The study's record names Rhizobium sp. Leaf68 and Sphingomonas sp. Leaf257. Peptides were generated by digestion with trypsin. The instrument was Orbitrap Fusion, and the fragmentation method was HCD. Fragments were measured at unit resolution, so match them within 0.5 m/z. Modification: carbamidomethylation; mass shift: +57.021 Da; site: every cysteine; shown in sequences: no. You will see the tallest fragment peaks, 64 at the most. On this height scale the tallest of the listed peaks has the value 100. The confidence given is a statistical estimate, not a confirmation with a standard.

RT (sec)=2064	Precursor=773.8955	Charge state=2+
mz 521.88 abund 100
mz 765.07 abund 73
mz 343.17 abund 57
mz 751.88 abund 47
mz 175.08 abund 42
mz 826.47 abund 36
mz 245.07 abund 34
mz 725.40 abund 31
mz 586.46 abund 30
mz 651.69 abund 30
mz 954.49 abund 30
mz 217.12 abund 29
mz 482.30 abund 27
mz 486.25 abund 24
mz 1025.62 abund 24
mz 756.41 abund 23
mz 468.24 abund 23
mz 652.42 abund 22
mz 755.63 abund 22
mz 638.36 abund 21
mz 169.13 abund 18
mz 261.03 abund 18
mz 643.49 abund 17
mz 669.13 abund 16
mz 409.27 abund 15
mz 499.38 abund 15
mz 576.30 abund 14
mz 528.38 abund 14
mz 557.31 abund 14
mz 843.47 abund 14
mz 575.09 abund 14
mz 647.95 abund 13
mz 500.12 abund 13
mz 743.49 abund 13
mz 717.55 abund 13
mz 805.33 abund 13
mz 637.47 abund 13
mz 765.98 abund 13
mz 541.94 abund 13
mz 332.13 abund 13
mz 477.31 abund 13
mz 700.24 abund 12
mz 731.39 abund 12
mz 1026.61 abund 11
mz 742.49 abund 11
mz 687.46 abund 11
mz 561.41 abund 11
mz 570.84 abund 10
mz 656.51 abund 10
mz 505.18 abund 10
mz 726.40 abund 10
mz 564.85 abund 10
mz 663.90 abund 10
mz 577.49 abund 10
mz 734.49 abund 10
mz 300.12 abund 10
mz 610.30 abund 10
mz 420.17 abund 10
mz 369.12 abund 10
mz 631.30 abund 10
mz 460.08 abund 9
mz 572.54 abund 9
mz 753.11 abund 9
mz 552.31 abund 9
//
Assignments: 175.08: y1; 217.12: a2; 245.07: b2; 343.17: y3; 486.25: y9²⁺; 499.38: y4; 505.18: b4; 521.88: y10²⁺; 576.30: b5; 586.46: y11²⁺; 638.36: y6-NH3; 717.55: y13²⁺; 725.40: y7-NH3; 726.40: y7-NH3 iso1; 742.49: y7; 765.07: precursor-H2O²⁺; 805.33: b7; 826.47: y8-NH3; 843.47: y8; 954.49: y9-NH3
Peptide: LMMEAQTSGVRPAR
Confidence: 99%
Next best: n/a
Modifications: none; Theoretical neutral mass: 1545.7756 Da; Error: +0.6 ppm; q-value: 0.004; Source protein: 30S ribosomal protein S3 (rpsC, A0ABU5LVW4); Position in protein: 218-231; Observed mass: 1545.776 Da; Residues whose order the peaks leave open: S8-V10, P12-A13